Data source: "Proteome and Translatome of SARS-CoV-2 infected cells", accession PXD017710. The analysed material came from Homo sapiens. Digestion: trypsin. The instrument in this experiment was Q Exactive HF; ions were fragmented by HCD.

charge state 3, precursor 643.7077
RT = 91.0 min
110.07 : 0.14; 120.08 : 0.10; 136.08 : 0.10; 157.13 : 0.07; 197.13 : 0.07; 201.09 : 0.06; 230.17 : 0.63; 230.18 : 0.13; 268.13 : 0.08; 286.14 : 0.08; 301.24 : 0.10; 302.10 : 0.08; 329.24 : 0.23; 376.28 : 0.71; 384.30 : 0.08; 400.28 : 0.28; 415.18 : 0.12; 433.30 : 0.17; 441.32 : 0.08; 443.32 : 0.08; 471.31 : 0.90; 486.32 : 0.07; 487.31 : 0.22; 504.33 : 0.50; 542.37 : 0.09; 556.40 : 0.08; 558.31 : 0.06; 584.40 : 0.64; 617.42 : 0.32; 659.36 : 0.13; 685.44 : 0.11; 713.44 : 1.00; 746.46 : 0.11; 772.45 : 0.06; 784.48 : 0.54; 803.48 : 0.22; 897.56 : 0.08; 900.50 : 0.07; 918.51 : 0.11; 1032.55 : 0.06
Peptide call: [TMT6plex]-VAAIEALNDGELQK[TMT6plex] (99%)
Mods: a TMT 6/10/11-plex tag on the N-terminus and a TMT 6/10/11-plex tag on K14
Formula: C79[13C]8H147N19[15N]2O27
Calculated monoisotopic mass: 1928.0984 Da
Share of listed intensity explained: 84%
Backbone bonds with an ion: 13 of 13
Observed mass: 1928.101 Da
Identified fragments:
110.07 : 0.14 (?); 120.08 : 0.10 (?); 136.08 : 0.10 (?); 157.13 : 0.07 (?); 197.13 : 0.07 (?); 201.09 : 0.06 (internal-EA); 230.17 : 0.63 (intact tag); 230.18 : 0.13 (?); 268.13 : 0.08 (?); 286.14 : 0.08 (?); 301.24 : 0.10 (a(1)); 302.10 : 0.08 (internal-DGE); 329.24 : 0.23 (b(1)); 376.28 : 0.71 (y(1)); 384.30 : 0.08 (?); 400.28 : 0.28 (b(2)); 415.18 : 0.12 (internal-DGEL); 433.30 : 0.17 (?); 441.32 : 0.08 (?); 443.32 : 0.08 (a(3)); 471.31 : 0.90 (b(3)); 486.32 : 0.07 (y(2)-H2O); 487.31 : 0.22 (y(2)-NH3); 504.33 : 0.50 (y(2)); 542.37 : 0.09 (?); 556.40 : 0.08 (a(4)); 558.31 : 0.06 (?); 584.40 : 0.64 (b(4)); 617.42 : 0.32 (y(3)); 659.36 : 0.13 (?); 685.44 : 0.11 (a(5)); 713.44 : 1.00 (b(5)); 746.46 : 0.11 (y(4)); 772.45 : 0.06 (?); 784.48 : 0.54 (b(6)); 803.48 : 0.22 (y(5)); 897.56 : 0.08 (b(7)); 900.50 : 0.07 (y(6)-H2O); 918.51 : 0.11 (y(6)); 1032.55 : 0.06 (y(7))